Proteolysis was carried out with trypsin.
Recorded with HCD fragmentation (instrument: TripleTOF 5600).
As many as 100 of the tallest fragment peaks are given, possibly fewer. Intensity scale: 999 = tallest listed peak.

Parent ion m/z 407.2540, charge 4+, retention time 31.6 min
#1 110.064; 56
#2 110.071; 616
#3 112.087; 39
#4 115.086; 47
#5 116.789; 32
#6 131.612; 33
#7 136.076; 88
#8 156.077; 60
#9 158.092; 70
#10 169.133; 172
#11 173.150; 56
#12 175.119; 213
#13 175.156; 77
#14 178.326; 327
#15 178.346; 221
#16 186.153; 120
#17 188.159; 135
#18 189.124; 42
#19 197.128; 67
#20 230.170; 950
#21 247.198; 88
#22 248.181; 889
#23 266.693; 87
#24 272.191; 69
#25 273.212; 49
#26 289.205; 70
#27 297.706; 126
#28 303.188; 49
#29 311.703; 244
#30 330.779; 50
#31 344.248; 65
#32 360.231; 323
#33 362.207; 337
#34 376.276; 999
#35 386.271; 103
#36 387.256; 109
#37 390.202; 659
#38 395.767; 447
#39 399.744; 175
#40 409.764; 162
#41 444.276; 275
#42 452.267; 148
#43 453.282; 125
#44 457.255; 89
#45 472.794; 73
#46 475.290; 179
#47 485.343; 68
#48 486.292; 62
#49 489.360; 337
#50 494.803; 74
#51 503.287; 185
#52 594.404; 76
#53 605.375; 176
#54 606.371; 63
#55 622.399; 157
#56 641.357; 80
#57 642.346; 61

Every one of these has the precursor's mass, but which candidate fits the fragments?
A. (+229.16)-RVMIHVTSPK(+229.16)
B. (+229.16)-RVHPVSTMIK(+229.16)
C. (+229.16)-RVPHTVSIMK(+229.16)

Option B: (+229.16)-RVHPVSTMIK(+229.16). How many b and y ions does each candidate match? 3 for A, 9 for B and 4 for C.

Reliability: firm
What each peak is:
Imm-H	110.071
Imm-R-NH3	112.087
intact tag	230.170
b3-NH3^2+	303.188
b3^2+	311.703
b4^2+	360.231
y1	376.276
b1	386.271
b5^2+	409.764
b6-H2O^2+	444.276
b6^2+	453.282
b2	485.343
y2	489.360
b7-H2O^2+	494.803
a3	594.404
b3-NH3	605.375
b3	622.399